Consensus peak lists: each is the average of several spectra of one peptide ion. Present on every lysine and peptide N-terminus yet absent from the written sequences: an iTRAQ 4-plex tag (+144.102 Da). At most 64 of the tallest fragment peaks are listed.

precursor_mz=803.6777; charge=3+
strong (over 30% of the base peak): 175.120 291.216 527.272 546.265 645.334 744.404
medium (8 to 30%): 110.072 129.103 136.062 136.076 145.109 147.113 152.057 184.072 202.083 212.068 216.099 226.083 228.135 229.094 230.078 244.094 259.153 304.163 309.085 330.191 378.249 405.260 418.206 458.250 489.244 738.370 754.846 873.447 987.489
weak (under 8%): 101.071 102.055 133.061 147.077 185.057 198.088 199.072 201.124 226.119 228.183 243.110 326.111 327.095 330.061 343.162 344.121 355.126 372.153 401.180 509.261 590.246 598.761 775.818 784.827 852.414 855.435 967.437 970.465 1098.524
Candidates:
1. NAQS[+79.9663]PNNDNDQNEVVGANER (prob. 0.99)
Modifications: phosphorylation on S4 | Monoisotopic mass: 2408.0112 Da | Order taken from the database: S4-Q11
Matched peaks: 645.334 = y6; 546.265 = y5; 527.272 = b4-H3PO4; 744.404 = y7; 175.120 = y1; 458.250 = b3; 987.489 = y9; 229.094 = int. NN; 244.094 = int. DQ; 259.153 = b1; 873.447 = y8; 230.078 = int. ND; 145.109 = cleaved tag; 330.191 = b2; 304.163 = y2; 418.206 = y3; 738.370 = b6-H3PO4; 216.099 = int. DQ-CO; 202.083 = int. ND-CO; 489.244 = y4; 228.135 = int. VGA; 344.121 = int. NND; 243.110 = int. QN; 967.437 = b8-H3PO4; 852.414 = b7-H3PO4; 1098.524 = y10-NH3; 855.435 = y8-H2O; 102.055 = imm(E); 101.071 = imm(Q); 401.180 = y3-NH3; 970.465 = y9-NH3; 372.153 = int. QNE; 343.162 = int. NEV

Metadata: The sample analysed here came from Plasmodium falciparum. Fragmentation was carried out by HCD.